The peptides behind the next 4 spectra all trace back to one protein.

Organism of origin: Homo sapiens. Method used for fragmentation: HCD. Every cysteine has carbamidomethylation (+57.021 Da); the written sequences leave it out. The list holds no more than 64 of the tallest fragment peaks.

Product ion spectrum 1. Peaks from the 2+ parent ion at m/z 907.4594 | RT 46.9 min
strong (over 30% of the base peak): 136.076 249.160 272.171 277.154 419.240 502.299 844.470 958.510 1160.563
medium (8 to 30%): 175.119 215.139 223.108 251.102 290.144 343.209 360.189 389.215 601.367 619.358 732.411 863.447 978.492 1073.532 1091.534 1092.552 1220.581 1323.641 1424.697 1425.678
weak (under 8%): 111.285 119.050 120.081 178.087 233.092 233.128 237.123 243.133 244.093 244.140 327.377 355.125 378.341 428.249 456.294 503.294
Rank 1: YLLTYSDNPQTVFPR (prob. 99%)
Fragment ions:
175.119: y1
272.171: y2
419.240: y3
619.358: y5
844.470: y7
958.510: y8
1073.532: y9
1160.563: y10
1323.641: y11
1424.697: y12
277.154: b2
249.160: a2
215.139: internal LT
223.108: internal YS-CO
233.092: internal YS-H2O
251.102: internal YS
120.081: Imm-F
136.076: Imm-Y

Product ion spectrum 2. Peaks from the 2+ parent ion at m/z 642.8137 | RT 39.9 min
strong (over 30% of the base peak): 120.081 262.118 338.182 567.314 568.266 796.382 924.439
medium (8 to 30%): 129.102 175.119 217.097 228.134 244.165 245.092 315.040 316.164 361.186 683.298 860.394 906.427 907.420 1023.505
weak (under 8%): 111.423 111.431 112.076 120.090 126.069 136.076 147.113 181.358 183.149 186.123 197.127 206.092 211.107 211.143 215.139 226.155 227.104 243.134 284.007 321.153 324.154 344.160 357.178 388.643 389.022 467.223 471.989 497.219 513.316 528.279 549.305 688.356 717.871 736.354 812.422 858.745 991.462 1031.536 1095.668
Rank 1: FNVQLDTEYR (prob. 99%)
Fragment ions:
175.119: y1
338.182: y2
467.223: y3
568.266: y4
683.298: y5
796.382: y6
924.439: y7
1023.505: y8
262.118: b2
361.186: b3
321.153: y2-NH3
906.427: y7-H2O
907.420: y7-NH3
245.092: b2-NH3
344.160: b3-NH3
228.134: internal VQ
357.178: internal QLD
120.081: Imm-F
136.076: Imm-Y

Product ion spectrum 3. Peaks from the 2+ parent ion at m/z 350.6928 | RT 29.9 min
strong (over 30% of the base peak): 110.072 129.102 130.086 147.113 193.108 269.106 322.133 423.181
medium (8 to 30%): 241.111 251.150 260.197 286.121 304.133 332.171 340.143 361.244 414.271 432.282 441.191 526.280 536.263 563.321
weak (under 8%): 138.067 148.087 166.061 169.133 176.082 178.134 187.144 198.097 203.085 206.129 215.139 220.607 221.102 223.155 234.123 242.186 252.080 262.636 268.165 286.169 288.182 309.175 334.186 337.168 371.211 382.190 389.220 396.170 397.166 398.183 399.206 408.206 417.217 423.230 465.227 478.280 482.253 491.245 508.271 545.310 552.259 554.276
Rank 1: HMATLK (prob. 99%)
Fragment ions:
147.113: y1
260.197: y2
361.244: y3
432.282: y4
563.321: y5
269.106: b2
340.143: b3
441.191: b4
221.102: b4++
554.276: b5
129.102: y1-H2O
130.086: y1-NH3
242.186: y2-H2O
414.271: y4-H2O
545.310: y5-H2O
322.133: b3-H2O
423.181: b4-H2O
536.263: b5-H2O
241.111: a2
526.280: a5
187.144: internal TL-CO
203.085: internal MA
215.139: internal TL
286.121: internal MAT-H2O
304.133: internal MAT
417.217: internal MATL
110.072: Imm-H

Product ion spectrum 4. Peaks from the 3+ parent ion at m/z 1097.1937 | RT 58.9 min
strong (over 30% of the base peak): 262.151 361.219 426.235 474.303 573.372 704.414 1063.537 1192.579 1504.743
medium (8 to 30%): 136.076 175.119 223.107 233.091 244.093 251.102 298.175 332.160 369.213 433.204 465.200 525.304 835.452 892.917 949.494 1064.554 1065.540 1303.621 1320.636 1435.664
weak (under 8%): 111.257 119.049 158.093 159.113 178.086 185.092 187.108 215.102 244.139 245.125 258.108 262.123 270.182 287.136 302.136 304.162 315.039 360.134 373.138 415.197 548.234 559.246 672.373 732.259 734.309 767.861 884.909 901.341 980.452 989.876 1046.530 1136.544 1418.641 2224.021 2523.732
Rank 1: M(ox)YSRDYVYVRRYSVDQENNMMVLVSR (prob. 99%)
Fragment ions:
175.119: y1
262.151: y2
361.219: y3
474.303: y4
573.372: y5
704.414: y6
835.452: y7
949.494: y8
1063.537: y9
1192.579: y10
1320.636: y11
1435.664: y12
892.917: y15++
158.093: y1-NH3
244.139: y2-H2O
245.125: y2-NH3
1303.621: y11-NH3
1418.641: y12-NH3
159.113: internal SV-CO
187.108: internal SV
215.102: internal VD
223.107: internal YS-CO
233.091: internal YS-H2O
244.093: internal DQ
251.102: internal YS
258.108: internal QE
302.136: internal SVD
360.134: internal NNM
465.200: internal YSVD
136.076: Imm-Y

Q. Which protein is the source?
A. StAR-related lipid transfer protein 7, mitochondrial (STARD7, Q9NQZ5).

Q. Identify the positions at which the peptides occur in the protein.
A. FNVQLDTEYR (180-189), MYSRDYVYVRRYSVDQENNMMVLVSR (223-248), YLLTYSDNPQTVFPR (286-300), HMATLK (319-324).

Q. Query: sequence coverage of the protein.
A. Coverage by residue: 57 of 370 (15%).